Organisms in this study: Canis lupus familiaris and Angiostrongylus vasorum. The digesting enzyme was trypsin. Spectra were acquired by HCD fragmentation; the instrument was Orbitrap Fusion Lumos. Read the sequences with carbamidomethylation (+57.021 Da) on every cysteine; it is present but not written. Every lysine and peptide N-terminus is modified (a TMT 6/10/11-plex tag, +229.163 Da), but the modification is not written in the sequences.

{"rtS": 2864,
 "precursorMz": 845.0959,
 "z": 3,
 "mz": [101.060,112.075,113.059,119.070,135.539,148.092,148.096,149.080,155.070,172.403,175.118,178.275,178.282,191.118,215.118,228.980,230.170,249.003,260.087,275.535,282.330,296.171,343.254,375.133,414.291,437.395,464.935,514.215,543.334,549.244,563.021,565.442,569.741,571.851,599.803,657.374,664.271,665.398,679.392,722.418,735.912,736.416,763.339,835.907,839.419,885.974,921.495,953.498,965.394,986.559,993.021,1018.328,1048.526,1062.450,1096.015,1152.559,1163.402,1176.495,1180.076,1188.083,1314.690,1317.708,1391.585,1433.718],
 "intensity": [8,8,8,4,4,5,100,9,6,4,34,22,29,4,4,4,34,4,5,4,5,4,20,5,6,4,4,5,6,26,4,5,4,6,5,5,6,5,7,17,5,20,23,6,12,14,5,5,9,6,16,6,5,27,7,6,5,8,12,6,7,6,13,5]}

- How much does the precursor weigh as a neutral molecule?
  In daltons, 2532.266, from (m/z − 1.00728) × 3.

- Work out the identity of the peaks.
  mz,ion
175.118,y1
549.244,y4
664.271,y5
763.339,y6
965.394,y8
1062.450,y9
1176.495,y10
1391.585,y12
1096.015,y17²⁺
343.254,b1
414.291,b2
543.334,b3
657.374,b4
571.851,b6²⁺
679.392,b8²⁺
736.416,b9²⁺
885.974,b12²⁺
993.021,b14²⁺
1180.076,b17²⁺
839.419,prec-NH3³⁺
375.133,VDC internal
514.215,PSDVD internal
230.170,whole tag

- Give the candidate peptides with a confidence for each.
  LAENQKSQNPSDVDCVDR
Match confidence: 99%

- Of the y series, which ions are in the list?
  y1, y4, y5, y6, y8, y9, y10, y12 and y17.